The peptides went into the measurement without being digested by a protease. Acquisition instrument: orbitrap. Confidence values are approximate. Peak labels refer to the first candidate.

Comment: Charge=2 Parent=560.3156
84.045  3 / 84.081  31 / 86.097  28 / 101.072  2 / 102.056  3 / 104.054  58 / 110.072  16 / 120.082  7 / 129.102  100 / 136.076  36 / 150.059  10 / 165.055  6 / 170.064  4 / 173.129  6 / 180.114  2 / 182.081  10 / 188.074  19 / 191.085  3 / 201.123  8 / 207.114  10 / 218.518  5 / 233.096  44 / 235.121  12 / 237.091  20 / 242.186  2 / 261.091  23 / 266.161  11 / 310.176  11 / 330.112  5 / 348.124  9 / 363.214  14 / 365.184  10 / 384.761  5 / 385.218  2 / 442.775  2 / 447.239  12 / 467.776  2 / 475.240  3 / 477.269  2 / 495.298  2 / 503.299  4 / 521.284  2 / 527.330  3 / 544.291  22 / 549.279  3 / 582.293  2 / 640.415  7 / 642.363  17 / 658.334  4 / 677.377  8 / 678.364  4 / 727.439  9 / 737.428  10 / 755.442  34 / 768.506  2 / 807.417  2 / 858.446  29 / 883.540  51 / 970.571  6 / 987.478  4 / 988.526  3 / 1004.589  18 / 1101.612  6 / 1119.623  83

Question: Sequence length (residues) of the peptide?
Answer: The peptide has 9 residues.

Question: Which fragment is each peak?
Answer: y1 +M at 150.059; y2 +S at 237.091; y3 +K at 365.184; y8 at 1004.589; b3 +DLR at 385.218; b5 +EK at 642.363; b6 +L at 755.442; b7 +K at 883.540; b8 +S at 970.571; b6-H2O at 737.428; a2 at 201.123; prec at 1119.623; internal LREK at 527.330; imm E-H2O at 84.045; imm K-NH3 at 84.081; imm L/I at 86.097; imm E at 102.056; imm M at 104.054

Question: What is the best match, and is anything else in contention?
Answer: DLREKLKSM
Chance of being right: 99%

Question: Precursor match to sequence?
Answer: Theory gives m/z 560.3132; the error is then +4.3 ppm.